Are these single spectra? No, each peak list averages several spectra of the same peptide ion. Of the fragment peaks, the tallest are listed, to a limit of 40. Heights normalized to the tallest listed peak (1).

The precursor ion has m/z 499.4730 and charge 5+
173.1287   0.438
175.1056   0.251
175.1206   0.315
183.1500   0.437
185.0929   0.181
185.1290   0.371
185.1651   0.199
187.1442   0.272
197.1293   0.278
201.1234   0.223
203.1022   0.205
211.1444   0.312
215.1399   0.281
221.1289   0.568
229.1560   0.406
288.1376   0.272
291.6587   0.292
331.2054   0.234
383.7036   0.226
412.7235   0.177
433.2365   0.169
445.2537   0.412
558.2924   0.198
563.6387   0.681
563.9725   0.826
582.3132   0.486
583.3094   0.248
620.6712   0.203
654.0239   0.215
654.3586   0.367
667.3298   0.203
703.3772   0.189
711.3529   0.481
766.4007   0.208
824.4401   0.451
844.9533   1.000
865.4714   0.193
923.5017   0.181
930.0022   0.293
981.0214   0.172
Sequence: ALTTFTGLPHRFEVVLEHNGVR [0.99]
Share of listed intensity explained: 74% | Protein's organism: Escherichia coli
Assignments:
173.1287   0.438 [unknown]
175.1056   0.251 [int(TT-CO)]
175.1206   0.315 [y1]
183.1500   0.437 [int(LP-CO)]
185.0929   0.181 [int(TT-H2O)]
185.1290   0.371 [b2]
185.1651   0.199 [unknown]
187.1442   0.272 [int(LT-CO)]
197.1293   0.278 [int(LT-H2O)]
201.1234   0.223 [unknown]
203.1022   0.205 [int(TT)]
211.1444   0.312 [int(LP)]
215.1399   0.281 [int(LT)]
221.1289   0.568 [unknown]
229.1560   0.406 [unknown]
288.1376   0.272 [unknown]
291.6587   0.292 [y5²⁺]
331.2054   0.234 [y3]
383.7036   0.226 [unknown]
412.7235   0.177 [y7²⁺]
433.2365   0.169 [unknown]
445.2537   0.412 [y4]
558.2924   0.198 [unknown]
563.6387   0.681 [y14³⁺]
563.9725   0.826 [y14³⁺+i]
582.3132   0.486 [y5]
583.3094   0.248 [y5+i]
620.6712   0.203 [unknown]
654.0239   0.215 [y17³⁺]
654.3586   0.367 [y17³⁺+i]
667.3298   0.203 [int(PHRFE)]
703.3772   0.189 [unknown]
711.3529   0.481 [y6]
766.4007   0.208 [int(PHRFEV)]
824.4401   0.451 [y7]
844.9533   1.000 [y14²⁺]
865.4714   0.193 [unknown]
923.5017   0.181 [y8]
930.0022   0.293 [y16²⁺]
981.0214   0.172 [unknown]

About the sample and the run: Species: Escherichia coli. The data were collected using HCD fragmentation.